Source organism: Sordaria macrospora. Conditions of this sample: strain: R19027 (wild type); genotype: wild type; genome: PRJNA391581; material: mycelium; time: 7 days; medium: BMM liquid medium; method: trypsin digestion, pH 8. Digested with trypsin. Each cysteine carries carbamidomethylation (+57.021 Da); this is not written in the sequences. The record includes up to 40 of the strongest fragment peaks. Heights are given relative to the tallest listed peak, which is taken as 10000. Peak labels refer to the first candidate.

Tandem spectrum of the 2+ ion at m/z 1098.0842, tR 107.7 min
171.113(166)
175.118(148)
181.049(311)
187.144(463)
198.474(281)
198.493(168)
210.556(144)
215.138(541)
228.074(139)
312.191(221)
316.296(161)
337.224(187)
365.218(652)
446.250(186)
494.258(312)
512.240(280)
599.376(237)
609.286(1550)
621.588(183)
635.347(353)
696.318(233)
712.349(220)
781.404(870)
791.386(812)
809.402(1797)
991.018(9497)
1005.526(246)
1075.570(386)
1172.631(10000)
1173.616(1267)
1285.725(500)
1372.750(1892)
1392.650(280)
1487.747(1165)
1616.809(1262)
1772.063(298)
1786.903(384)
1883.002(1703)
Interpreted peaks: y1 175.118, y5 635.347, y9 1075.570, y10 1172.631, y11 1285.725, y12 1372.750, y13 1487.747, y14 1616.809, y16 1786.903, y18²⁺ 991.018, b2 215.138, b3 312.191, b10-H2O 1005.526, a2 187.144, int GL 171.113, int LPPG 365.218, int PPGLE 494.258, int PPGLED 609.286
Sequence: TLPPGLEDSLPPTLEELFAR
Posterior probability: 99%
Modified residues: none
Mass error: +0.8 ppm
Explained intensity: 75%
Bond coverage: 11 of 19
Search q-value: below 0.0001
From protein: Sorting nexin MVP1 (SMACR_02076, A0A8S8ZVA5)
Protein positions: 538-557